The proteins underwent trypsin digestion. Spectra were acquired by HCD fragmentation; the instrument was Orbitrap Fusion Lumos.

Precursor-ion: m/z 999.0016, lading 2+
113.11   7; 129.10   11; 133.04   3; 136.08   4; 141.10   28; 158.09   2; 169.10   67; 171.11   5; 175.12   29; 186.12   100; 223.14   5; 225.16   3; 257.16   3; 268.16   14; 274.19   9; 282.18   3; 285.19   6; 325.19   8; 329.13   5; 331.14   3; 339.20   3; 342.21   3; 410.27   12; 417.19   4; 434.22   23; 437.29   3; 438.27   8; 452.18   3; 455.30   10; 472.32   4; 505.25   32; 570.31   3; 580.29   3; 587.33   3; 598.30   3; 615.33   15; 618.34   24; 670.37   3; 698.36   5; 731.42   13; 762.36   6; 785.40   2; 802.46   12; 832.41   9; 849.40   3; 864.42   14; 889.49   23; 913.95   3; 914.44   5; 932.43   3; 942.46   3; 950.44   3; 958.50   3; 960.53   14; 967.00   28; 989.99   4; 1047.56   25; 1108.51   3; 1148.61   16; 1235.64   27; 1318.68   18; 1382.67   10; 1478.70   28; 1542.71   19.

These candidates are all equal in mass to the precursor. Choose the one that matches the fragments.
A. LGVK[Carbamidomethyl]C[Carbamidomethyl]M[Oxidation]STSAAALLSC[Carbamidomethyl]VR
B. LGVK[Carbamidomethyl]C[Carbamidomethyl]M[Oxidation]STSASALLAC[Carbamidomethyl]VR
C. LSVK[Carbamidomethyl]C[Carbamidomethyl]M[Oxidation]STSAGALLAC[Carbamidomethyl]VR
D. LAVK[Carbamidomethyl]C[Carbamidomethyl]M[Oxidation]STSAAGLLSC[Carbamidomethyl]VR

B
Compare the matched b and y ions: 20 for A, 24 for B, 9 for C and 4 for D.

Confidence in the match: fairly high
Fragment annotation: 133.04 immonium C(cam), 158.09 y1-NH3, 171.11 b2, 175.12 y1, 257.16 y2-NH3, 274.19 y2, 285.19 internal VK[Carbamidomethyl], 331.14 internal AC[Carbamidomethyl]V, 342.21 internal GVK[Carbamidomethyl], 417.19 y3-NH3, 434.22 y3, 437.29 b4-H2O, 438.27 b4-NH3, 455.30 b4, 505.25 y4, 587.33 a5, 598.30 b5-NH3, 615.33 b5, 618.34 y5, 698.36 b6-CH4SO, 731.42 y6, 762.36 b6, 785.40 b7-CH4SO, 802.46 y7, 832.41 y15-CH4SO++, 849.40 b7, 864.42 y15++, 889.49 y8, 913.95 y16++, 932.43 b8-H2O, 942.46 y17++, 950.44 b8, 960.53 y9, 967.00 precursor-CH4SO++, 989.99 precursor-H2O++, 1047.56 y10, 1108.51 b10, 1148.61 y11, 1235.64 y12, 1318.68 y13-CH4SO, 1382.67 y13, 1478.70 y14-CH4SO, 1542.71 y14